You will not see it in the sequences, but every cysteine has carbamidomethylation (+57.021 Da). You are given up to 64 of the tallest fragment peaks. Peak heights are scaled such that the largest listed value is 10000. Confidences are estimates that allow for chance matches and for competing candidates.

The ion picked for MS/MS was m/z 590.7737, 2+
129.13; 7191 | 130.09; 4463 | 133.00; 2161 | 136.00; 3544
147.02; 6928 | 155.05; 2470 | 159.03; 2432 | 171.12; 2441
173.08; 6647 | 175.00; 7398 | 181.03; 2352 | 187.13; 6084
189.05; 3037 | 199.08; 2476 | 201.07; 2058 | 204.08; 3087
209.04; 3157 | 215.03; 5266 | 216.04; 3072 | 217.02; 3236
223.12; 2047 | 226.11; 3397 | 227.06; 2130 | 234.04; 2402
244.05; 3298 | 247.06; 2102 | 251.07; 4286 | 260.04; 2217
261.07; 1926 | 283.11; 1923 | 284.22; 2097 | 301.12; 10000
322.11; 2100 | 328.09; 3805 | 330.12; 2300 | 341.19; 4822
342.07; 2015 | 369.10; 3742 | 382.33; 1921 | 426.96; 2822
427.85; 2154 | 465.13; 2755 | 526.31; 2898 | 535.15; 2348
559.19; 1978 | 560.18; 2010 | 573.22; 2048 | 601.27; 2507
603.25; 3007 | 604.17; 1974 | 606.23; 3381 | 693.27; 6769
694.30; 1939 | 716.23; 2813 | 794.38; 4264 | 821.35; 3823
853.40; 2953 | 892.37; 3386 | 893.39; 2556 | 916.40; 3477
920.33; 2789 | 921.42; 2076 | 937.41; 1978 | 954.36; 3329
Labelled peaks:
y1 175.00
a2 199.08
b2-H2O 209.04
b2 227.06
y2 322.11
b3-H2O 369.10
y9^2+ 526.31
y4 535.15
y5 606.23
y6 693.27
y6 iso1 694.30
y7 794.38
y8 954.36
Peptide call: EPCTSANVFR
Match probability: 0.99
PTMs: only the fixed ones | Elemental formula: C49H77N15O17S | Explained intensity: 22% | Bonds covered: 8 of 9 | Protein: Partitioning defective 3 homolog B (PARD3B, Q8TEW8) | Residues: 961-970 | Neutral mass: 1179.533 Da | Order not shown by the fragments: N7-V8

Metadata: Biological source: Homo sapiens. Recorded for this sample: strain: HEK293 Flp-In T-REx; material: cells; extract: streptavidin pulldown (BioID). The experiment used Orbitrap Fusion as its mass spectrometer. Fragments were measured at unit resolution, so match them within 0.5 m/z.